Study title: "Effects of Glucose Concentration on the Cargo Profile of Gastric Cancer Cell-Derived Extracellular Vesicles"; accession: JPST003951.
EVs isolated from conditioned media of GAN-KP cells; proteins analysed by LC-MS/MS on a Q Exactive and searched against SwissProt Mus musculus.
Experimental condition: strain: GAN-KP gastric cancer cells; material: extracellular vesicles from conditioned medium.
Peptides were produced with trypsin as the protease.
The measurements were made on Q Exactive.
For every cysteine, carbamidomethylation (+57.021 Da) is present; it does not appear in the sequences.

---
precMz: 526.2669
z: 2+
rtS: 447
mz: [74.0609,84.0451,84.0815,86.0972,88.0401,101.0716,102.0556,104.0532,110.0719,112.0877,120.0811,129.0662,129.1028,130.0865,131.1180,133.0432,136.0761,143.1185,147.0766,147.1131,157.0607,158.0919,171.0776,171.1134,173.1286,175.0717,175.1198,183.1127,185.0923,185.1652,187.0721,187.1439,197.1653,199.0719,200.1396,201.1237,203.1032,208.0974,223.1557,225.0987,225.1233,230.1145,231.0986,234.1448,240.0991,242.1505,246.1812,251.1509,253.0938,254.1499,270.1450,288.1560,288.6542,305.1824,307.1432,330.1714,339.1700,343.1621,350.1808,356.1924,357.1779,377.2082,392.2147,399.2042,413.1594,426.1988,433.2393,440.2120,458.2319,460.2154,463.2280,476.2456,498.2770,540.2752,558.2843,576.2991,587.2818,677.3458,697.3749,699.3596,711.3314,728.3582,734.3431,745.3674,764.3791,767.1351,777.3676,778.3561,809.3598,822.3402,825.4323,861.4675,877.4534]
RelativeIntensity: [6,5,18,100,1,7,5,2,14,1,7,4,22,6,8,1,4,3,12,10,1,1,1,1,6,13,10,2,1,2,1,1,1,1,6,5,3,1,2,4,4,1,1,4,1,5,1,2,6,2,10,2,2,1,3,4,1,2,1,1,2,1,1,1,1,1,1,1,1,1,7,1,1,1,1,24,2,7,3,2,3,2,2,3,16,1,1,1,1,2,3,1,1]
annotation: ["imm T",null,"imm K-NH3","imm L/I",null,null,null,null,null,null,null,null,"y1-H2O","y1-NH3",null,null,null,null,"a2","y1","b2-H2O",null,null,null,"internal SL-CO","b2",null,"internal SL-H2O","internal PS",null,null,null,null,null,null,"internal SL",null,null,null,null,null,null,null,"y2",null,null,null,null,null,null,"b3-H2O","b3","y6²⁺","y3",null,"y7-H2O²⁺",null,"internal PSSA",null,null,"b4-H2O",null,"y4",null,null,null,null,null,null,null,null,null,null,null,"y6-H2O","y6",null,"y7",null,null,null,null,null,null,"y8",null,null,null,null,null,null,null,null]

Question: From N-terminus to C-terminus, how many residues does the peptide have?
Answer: Its length is 11 residues.

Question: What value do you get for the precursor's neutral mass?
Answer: 1050.519 Da, calculated as (m/z − 1.00728) × 2.

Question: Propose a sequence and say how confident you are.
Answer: SSLSTPSSASK
Posterior probability: 0.99
Another precursor seems to contribute: NLQAQVSHR [z=2] - 175.1198 = y1, 356.1924 = b3, 498.2770 = y4, 697.3749 = y6, 825.4323 = y7